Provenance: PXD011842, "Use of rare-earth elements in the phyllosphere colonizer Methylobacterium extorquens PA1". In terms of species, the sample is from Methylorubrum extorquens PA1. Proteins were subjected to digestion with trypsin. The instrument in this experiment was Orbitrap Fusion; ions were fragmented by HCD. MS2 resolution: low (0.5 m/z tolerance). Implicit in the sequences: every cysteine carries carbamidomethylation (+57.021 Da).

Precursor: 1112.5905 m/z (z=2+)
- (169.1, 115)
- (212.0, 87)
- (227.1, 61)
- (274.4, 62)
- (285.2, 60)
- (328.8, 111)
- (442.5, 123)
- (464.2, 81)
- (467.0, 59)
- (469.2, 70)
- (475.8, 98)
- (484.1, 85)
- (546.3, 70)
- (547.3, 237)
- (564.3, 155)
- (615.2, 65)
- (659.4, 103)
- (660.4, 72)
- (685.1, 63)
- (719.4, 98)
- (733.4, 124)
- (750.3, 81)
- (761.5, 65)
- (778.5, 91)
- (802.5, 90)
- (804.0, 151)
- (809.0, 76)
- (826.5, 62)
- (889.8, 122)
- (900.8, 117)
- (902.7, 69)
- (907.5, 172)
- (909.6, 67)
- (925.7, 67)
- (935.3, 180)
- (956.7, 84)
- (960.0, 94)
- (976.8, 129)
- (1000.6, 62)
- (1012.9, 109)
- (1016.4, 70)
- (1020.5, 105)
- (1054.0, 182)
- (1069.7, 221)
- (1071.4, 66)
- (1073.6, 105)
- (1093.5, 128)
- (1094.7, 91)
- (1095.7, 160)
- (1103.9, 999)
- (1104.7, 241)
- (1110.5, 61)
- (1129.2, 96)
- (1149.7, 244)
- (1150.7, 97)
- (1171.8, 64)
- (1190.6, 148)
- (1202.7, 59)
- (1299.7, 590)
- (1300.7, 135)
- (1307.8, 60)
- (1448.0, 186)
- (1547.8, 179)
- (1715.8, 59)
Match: QVQHAITFPEGLTSEQIVAR - very likely
Chemical formula: C98H158N28O31 | Error: +0.7 ppm | Matched intensity: 42% | Backbone bonds with an ion: 8 of 19 | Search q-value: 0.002 | Neutral mass: 2223.166 Da | Residues the ladder does not order: Q1-Q3, H4-A5, G11-T13, S14-R20
Fragment matches:
  546.3 b5-H2O
  547.3 b5-NH3
  564.3 b5
  659.4 b6-H2O
  761.5 b7-NH3
  778.5 b7
  802.5 y7
  907.5 b8-H2O
  925.7 b8
  935.3 y17^2
  1073.6 y10
  1103.9 prec-H2O^2
  1190.6 b11-H2O
  1202.7 y11
  1299.7 y12
  1300.7 y12+i
  1547.8 y14